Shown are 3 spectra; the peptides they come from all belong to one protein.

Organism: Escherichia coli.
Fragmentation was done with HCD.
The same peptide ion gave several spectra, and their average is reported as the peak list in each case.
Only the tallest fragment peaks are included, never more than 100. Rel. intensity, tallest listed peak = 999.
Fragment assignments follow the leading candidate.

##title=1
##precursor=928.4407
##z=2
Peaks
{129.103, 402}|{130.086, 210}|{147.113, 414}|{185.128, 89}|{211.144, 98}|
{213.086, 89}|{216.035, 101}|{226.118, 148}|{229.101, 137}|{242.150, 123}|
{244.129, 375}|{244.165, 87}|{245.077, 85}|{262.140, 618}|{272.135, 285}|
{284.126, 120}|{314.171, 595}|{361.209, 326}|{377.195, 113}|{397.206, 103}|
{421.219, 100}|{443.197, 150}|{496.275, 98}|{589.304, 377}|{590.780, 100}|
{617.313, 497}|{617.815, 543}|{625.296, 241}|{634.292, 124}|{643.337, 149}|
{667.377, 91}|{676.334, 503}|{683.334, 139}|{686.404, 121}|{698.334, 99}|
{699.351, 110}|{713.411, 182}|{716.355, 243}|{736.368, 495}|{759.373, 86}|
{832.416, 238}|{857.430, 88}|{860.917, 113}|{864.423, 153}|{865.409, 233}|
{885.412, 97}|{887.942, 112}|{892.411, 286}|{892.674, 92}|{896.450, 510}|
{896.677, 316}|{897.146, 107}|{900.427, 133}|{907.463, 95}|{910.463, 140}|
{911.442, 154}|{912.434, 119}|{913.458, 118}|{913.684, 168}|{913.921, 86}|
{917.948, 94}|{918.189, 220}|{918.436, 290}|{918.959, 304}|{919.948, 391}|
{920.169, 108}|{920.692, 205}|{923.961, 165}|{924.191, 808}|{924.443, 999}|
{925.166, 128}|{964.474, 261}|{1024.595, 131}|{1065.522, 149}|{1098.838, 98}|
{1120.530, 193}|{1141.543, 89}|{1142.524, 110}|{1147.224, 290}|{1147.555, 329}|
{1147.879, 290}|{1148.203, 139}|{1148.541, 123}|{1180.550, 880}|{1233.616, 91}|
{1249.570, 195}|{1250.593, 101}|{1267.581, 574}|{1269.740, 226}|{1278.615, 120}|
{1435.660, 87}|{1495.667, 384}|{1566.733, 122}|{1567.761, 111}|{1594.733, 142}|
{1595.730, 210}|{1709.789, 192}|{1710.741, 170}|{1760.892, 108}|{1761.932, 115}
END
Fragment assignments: 129.103 = y(1)-H2O | 130.086 = y(1)-NH3 | 147.113 = y(1) | 244.129 = y(2)-H2O | 262.140 = y(2) | 361.209 = y(3) | 421.219 = b(3) | 443.197 = internal PMVD | 589.304 = y(5) | 590.780 = b(10)++ | 625.296 = b(11)-H2O++ | 634.292 = b(11)++ | 676.334 = y(6) | 736.368 = b(6) | 865.409 = b(7) | 892.411 = y(8) | 964.474 = b(8) | 1065.522 = b(9) | 1120.530 = y(10) | 1180.550 = b(10) | 1249.570 = b(11)-H2O | 1250.593 = b(11)-H2O isotope | 1267.581 = b(11) | 1435.660 = y(13) | 1495.667 = b(13) | 1566.733 = a(14) | 1567.761 = a(14) isotope | 1594.733 = b(14) | 1595.730 = b(14) isotope | 1709.789 = b(15)
Suggested sequence: YTRLSDEVTDSPMVDK
How sure: near certain

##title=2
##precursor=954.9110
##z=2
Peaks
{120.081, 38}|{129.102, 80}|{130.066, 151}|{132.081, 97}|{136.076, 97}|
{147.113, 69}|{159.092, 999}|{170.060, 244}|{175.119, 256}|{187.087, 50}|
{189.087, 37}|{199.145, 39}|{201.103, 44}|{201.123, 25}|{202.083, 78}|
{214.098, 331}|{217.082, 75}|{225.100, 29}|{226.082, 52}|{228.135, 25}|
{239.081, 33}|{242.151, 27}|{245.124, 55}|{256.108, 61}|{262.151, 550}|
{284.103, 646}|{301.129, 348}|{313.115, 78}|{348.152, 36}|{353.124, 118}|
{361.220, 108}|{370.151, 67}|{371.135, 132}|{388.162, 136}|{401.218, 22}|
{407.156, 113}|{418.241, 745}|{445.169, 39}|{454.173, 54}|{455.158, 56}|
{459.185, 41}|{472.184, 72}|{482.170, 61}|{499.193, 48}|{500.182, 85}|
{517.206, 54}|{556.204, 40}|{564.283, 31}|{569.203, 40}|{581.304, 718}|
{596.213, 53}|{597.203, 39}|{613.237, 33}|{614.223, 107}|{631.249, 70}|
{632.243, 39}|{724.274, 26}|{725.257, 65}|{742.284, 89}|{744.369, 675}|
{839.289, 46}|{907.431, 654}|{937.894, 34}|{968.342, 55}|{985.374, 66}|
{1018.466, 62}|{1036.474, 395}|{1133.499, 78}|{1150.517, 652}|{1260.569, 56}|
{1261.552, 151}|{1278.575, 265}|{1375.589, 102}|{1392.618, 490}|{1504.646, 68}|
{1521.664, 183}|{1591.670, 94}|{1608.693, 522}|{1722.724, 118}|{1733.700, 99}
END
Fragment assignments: 136.076 = immonium Y | 159.092 = immonium W | 175.119 = y(1) | 189.087 = internal SE-CO | 202.083 = internal NS | 217.082 = internal SE | 245.124 = y(2)-NH3 | 262.151 = y(2) | 284.103 = b(2)-NH3 | 301.129 = b(2) | 361.220 = y(3) | 370.151 = b(3)-H2O | 371.135 = b(3)-NH3 | 388.162 = b(3) | 401.218 = y(4)-NH3 | 407.156 = internal NEY | 418.241 = y(4) | 445.169 = internal NSEN | 459.185 = internal SENQ | 499.193 = b(4)-H2O | 500.182 = b(4)-NH3 | 517.206 = b(4) | 564.283 = y(5)-NH3 | 581.304 = y(5) | 613.237 = b(5)-H2O | 614.223 = b(5)-NH3 | 631.249 = b(5) | 632.243 = b(5) isotope | 742.284 = b(6)-NH3 | 744.369 = y(6) | 907.431 = y(7) | 985.374 = b(8)-NH3 | 1018.466 = y(8)-H2O | 1036.474 = y(8) | 1133.499 = y(9)-NH3 | 1150.517 = y(9) | 1260.569 = y(10)-H2O | 1261.552 = y(10)-NH3 | 1278.575 = y(10) | 1375.589 = y(11)-NH3 | 1392.618 = y(11) | 1504.646 = y(12)-NH3 | 1521.664 = y(12) | 1591.670 = y(13)-NH3 | 1608.693 = y(13) | 1722.724 = y(14)
Suggested sequence: WNSENQNEYYYGVSR
How sure: near certain

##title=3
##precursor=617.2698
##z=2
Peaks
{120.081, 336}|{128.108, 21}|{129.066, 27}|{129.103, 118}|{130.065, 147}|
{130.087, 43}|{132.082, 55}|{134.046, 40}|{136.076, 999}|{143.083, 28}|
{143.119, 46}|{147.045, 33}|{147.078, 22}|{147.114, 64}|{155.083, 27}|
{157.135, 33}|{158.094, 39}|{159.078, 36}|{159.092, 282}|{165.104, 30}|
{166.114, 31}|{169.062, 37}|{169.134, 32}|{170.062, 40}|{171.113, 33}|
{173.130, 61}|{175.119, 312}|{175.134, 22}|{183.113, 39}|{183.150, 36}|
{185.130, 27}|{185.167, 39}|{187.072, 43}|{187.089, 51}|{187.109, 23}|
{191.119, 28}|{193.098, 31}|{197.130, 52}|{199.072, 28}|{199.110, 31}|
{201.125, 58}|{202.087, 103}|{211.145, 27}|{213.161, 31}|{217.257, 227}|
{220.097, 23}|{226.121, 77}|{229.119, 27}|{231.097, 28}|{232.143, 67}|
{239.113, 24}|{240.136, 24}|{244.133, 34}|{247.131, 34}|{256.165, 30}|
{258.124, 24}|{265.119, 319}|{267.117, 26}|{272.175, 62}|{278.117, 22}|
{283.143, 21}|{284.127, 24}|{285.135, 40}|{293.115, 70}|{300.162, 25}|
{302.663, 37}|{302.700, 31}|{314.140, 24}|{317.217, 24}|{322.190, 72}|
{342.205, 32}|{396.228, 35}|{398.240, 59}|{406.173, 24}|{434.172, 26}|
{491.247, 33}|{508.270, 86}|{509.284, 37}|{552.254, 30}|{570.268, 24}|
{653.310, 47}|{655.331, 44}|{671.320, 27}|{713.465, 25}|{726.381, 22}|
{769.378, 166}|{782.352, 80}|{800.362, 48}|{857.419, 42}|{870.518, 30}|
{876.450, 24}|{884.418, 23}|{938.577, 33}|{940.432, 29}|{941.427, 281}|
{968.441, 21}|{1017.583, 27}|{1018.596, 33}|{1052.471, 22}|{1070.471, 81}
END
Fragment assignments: 120.081 = immonium F | 136.076 = immonium Y | 158.094 = y(1)-NH3 | 159.078 = internal EG-CO | 159.092 = immonium W | 169.062 = internal EG-H2O | 175.119 = y(1) | 187.072 = internal EG | 265.119 = a(2) | 293.115 = b(2) | 322.190 = y(2) | 434.172 = internal GDNF | 491.247 = y(3)-NH3 | 508.270 = y(3) | 655.331 = y(4) | 769.378 = y(5) | 884.418 = y(6) | 941.427 = y(7) | 1052.471 = y(8)-H2O | 1070.471 = y(8)
Suggested sequence: YEGDNFWFR
How sure: near certain

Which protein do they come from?
MltA-interacting protein (mipA, P0A908).

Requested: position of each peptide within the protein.
YEGDNFWFR (54-62), WNSENQNEYYYGVSR (164-178), YTRLSDEVTDSPMVDK (219-234).

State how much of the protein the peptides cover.
40 out of 248 residues (16%).